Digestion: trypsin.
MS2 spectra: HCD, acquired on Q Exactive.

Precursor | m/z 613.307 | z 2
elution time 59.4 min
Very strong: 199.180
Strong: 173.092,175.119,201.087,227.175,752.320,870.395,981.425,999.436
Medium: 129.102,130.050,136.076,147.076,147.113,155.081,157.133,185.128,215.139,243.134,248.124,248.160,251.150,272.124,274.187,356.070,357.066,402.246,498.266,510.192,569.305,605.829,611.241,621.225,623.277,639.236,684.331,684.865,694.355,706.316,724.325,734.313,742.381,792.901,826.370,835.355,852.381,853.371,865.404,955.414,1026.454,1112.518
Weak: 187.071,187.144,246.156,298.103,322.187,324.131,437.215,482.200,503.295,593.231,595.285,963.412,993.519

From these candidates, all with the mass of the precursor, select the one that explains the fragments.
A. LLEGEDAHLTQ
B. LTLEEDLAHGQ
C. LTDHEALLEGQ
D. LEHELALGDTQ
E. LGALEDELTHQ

A (LLEGEDAHLTQ).

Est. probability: 99%
Fragment ions: a2 (199.180) | b2 (227.175) | y9 (999.436) | y8 (870.395) | y9-H2O (981.425) | y1 (147.076) | y4 (498.266) | y8-NH3 (853.371) | y1-NH3 (130.050) | int. LT (215.139) | int. LE (243.134) | y5 (569.305) | int. HL (251.150) | y2 (248.124) | y6 (684.331) | b8 (865.404) | y10 (1112.518) | y8-H2O (852.381) | int. LT-CO (187.144) | int. DAH (324.131) | int. AHL (322.187) | int. EG (187.071) | int. DAHL (437.215)